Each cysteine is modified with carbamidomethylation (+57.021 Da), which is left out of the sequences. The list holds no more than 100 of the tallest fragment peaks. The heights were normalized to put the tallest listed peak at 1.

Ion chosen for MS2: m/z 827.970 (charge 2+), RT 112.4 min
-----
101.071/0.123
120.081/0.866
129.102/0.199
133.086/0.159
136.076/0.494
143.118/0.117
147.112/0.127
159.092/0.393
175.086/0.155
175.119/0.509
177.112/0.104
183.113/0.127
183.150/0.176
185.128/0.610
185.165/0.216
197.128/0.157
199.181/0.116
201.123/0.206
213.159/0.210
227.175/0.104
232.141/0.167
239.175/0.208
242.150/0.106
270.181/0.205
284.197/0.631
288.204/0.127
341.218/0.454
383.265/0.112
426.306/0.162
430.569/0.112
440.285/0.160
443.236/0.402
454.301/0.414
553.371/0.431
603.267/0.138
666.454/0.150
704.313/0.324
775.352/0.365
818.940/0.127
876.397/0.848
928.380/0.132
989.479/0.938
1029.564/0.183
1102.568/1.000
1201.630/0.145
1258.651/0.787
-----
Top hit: LAVLGVLLTATCPGNR
Confidence: 50%
Lower-ranked matches: LAVLGVLITATCPGNR (prob. 50%)
The sequence fits with Ile and with Leu.
Interpreted peaks for the leading candidate: 175.119 (y(1)); 185.128 (b(2)); 185.165 (VL-CO internal); 199.181 (LL-CO internal); 213.159 (VL internal); 227.175 (LL internal); 270.181 (VLG internal); 284.197 (b(3)); 341.218 (AVLG internal); 383.265 (LGVL internal); 426.306 (a(5)); 443.236 (y(4)); 454.301 (b(5)); 553.371 (b(6)); 603.267 (y(5)); 666.454 (b(7)); 704.313 (y(6)); 775.352 (y(7)); 876.397 (y(8)); 989.479 (y(9)); 1102.568 (y(10)); 1201.630 (y(11)); 1258.651 (y(12))

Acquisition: Proteins were digested with trypsin. Instrument used: Q Exactive HF.